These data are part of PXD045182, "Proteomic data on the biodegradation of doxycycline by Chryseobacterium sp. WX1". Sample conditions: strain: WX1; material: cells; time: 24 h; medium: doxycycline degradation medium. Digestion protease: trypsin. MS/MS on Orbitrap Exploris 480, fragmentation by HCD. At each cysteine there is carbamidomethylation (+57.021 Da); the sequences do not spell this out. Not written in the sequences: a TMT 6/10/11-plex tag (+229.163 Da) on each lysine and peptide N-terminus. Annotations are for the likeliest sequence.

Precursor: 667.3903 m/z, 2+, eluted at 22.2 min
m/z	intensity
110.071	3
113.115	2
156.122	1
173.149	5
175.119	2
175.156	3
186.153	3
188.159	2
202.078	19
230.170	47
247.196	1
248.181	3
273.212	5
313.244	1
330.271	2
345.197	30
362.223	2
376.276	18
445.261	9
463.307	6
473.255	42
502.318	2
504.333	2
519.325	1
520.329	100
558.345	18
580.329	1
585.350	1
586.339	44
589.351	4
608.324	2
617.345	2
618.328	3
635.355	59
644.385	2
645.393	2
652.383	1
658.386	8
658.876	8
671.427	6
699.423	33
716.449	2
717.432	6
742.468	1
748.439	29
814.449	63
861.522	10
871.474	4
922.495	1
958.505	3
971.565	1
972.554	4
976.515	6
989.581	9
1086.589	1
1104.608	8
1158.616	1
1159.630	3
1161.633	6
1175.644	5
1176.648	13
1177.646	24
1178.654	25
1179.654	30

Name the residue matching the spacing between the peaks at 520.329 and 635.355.
The two peaks differ by 115.026; this matches aspartate (D), residue mass 115.027.

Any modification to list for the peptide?
No modifications to list.

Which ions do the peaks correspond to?
* 376.276 = y1 +K
* 463.307 = y2 +S
* 520.329 = y3 +G
* 635.355 = y4 +D
* 748.439 = y5 +I
* 861.522 = y6 +I
* 989.581 = y7 +Q
* 345.197 = b1 +D
* 473.255 = b2 +Q
* 586.339 = b3 +I
* 699.423 = b4 +I
* 814.449 = b5 +D
* 871.474 = b6 +G
* 958.505 = b7 +S
* 502.318 = y3-H2O
* 617.345 = y4-H2O
* 618.328 = y4-NH3
* 971.565 = y7-H2O
* 972.554 = y7-NH3
* 445.261 = a2
* 558.345 = a3
* 671.427 = a4
* 658.386 = precursor-H2O 2+
* 658.876 = precursor-NH3 2+
* 230.170 = cleaved tag

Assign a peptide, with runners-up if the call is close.
DQIIDGSK
Certainty: high
Alternative assignments: none